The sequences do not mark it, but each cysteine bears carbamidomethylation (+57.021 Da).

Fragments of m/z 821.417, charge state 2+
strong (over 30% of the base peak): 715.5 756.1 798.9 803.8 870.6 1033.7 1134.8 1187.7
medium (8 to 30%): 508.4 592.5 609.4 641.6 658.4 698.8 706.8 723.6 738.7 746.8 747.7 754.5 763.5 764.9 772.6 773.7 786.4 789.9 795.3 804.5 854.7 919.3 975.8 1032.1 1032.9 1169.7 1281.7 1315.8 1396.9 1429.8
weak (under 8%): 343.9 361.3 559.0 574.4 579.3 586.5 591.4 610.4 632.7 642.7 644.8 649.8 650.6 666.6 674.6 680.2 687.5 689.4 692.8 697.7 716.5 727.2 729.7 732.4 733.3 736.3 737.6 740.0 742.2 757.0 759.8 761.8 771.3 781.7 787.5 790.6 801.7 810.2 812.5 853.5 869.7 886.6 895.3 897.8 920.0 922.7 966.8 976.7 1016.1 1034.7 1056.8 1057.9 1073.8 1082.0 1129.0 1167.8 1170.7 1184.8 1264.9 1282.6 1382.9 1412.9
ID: LVNKPNGFYTFDNL
Match confidence: 0.99
Modifications: none; Matched intensity: 49%; Backbone bonds with an ion: 10 of 13; Order not shown by the fragments: L1-V2, P5-N6, N13-L14
Ions assigned:
m/z 361.3: y3
m/z 508.4: y4
m/z 591.4: y5-H2O
m/z 609.4: y5
m/z 610.4: y5 isotope
m/z 641.6: b11++
m/z 658.4: y11++
m/z 666.6: b6
m/z 715.5: y12++
m/z 723.6: b7
m/z 754.5: y6-H2O
m/z 756.1: b13++ or y13-H2O++
m/z 772.6: y6
m/z 773.7: y6 isotope
m/z 853.5: b8-NH3
m/z 870.6: b8
m/z 1033.7: b9
m/z 1034.7: b9 isotope
m/z 1134.8: b10
m/z 1169.7: y10-H2O
m/z 1187.7: y10
m/z 1281.7: b11
m/z 1282.6: b11 isotope
m/z 1315.8: y11
m/z 1396.9: b12
m/z 1429.8: y12

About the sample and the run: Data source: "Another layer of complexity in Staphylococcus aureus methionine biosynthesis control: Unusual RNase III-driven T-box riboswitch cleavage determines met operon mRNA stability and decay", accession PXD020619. In terms of species, the sample is from Staphylococcus aureus subsp. aureus str. Newman. The digest was prepared with trypsin. Precursors were fragmented using CID. Fragment tolerance: 0.5 m/z.